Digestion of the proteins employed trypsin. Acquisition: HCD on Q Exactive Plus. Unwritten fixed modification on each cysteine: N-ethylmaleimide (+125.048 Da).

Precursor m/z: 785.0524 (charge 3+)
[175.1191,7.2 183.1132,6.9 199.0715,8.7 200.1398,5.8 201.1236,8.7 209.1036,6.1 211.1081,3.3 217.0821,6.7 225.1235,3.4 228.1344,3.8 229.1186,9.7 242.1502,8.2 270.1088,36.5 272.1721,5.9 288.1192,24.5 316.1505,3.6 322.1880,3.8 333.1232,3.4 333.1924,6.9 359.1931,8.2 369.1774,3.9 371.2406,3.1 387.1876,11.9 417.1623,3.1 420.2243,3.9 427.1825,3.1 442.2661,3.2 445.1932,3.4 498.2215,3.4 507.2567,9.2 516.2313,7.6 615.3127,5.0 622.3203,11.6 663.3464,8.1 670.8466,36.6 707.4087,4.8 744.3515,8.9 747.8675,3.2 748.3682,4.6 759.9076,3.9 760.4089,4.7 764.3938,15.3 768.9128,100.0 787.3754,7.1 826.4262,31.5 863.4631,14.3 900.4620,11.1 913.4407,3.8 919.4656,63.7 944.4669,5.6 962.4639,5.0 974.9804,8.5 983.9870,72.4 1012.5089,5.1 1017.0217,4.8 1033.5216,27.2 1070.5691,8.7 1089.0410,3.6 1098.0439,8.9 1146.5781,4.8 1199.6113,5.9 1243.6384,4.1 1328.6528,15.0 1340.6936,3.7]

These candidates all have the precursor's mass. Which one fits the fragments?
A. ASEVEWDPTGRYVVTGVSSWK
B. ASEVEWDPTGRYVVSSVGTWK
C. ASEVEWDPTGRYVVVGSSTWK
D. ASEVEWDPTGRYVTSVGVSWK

A; ASEVEWDPTGRYVVTGVSSWK. Matched ions (b and y): 15 for A, 12 for B, 12 for C and 12 for D.

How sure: firm
Explained peaks: 183.1132: VT-H2O internal | 199.0715: SE-H2O internal | 201.1236: VT internal | 211.1081: EV-H2O internal | 217.0821: SE internal | 229.1186: EV internal | 270.1088: b3-H2O | 288.1192: b3 | 316.1505: SEV internal | 333.1924: y2 | 359.1931: a4 | 369.1774: b4-H2O | 387.1876: b4 | 420.2243: y3 | 445.1932: SEVE internal | 498.2215: b5-H2O | 507.2567: y4 | 516.2313: b5 | 663.3464: y6 | 759.9076: y14-H2O²⁺ | 760.4089: y14-H2O²⁺ iso1 | 764.3938: y7 | 768.9128: y14²⁺ | 826.4262: y15²⁺ | 863.4631: y8 | 919.4656: y16²⁺ | 974.9804: y17-H2O²⁺ | 983.9870: y17²⁺ | 1033.5216: y18²⁺ | 1089.0410: y19-H2O²⁺ | 1098.0439: y19²⁺